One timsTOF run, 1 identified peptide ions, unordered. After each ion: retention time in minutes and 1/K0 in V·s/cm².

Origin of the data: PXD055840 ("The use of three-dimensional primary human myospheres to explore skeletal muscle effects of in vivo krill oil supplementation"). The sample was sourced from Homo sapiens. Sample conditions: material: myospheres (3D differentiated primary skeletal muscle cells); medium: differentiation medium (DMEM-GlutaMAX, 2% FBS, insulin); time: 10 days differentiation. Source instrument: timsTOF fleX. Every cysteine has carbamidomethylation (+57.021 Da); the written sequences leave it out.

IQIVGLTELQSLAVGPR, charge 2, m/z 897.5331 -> 1/K0 1.121, RT 41.1 min